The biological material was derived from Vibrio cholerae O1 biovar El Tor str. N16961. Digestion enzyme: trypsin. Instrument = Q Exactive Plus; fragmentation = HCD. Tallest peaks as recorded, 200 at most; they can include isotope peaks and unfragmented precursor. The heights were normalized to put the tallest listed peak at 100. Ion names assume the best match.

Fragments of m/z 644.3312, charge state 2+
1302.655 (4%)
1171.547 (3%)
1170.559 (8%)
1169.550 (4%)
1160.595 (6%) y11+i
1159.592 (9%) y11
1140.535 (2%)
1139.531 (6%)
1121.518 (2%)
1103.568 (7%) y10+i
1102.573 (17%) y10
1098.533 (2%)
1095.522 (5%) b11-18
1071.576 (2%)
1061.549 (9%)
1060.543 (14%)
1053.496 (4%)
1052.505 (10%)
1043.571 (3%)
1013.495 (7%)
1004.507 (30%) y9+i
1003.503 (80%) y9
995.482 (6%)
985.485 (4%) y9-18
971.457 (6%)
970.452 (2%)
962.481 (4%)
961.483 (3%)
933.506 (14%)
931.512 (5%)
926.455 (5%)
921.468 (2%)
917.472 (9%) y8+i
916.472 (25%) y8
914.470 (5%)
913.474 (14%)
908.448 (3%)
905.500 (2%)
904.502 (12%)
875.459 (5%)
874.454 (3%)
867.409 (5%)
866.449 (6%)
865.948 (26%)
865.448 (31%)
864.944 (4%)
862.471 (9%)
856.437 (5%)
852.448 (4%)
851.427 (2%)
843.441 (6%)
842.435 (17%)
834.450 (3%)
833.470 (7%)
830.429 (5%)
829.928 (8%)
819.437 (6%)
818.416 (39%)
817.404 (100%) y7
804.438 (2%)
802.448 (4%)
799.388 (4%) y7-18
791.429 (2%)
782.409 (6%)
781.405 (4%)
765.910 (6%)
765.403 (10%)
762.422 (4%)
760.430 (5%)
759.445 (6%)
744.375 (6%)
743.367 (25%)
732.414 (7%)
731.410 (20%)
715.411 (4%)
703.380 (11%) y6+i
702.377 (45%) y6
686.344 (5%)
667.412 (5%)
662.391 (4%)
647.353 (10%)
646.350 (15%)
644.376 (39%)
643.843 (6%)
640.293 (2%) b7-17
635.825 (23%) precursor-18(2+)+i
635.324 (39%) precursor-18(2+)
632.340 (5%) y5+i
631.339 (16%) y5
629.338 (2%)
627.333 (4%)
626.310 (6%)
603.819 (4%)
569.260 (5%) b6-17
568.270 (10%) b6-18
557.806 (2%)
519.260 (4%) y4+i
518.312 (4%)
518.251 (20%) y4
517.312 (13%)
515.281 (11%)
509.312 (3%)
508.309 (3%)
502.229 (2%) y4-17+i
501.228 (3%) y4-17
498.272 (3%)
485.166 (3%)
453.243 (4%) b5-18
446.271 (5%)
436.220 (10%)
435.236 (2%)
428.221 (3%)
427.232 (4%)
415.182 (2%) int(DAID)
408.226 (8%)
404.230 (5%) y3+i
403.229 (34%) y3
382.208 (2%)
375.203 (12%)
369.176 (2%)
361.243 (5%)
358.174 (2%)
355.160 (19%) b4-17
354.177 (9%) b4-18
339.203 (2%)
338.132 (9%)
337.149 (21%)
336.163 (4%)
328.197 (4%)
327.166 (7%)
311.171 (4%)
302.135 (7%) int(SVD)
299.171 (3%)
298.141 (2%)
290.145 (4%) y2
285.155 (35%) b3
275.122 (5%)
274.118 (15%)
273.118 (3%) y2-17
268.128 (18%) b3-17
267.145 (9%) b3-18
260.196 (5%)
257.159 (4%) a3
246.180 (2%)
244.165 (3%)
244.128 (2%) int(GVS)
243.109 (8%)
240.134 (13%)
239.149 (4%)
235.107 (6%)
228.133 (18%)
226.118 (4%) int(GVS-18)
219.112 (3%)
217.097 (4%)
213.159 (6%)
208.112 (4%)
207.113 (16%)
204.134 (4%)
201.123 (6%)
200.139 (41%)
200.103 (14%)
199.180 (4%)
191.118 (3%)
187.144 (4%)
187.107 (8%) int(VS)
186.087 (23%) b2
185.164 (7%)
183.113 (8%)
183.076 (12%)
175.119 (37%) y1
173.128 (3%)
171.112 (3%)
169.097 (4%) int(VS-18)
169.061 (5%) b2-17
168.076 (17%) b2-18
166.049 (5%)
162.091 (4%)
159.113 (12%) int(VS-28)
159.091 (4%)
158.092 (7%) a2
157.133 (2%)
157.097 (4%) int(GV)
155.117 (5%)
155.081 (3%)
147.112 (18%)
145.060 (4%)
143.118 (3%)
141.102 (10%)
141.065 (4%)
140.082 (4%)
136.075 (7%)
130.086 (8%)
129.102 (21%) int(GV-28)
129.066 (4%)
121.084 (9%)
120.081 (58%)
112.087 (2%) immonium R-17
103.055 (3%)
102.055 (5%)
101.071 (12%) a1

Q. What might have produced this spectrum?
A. QGVSVDAIDIDR [0.99]

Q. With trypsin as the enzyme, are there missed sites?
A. The peptide contains none.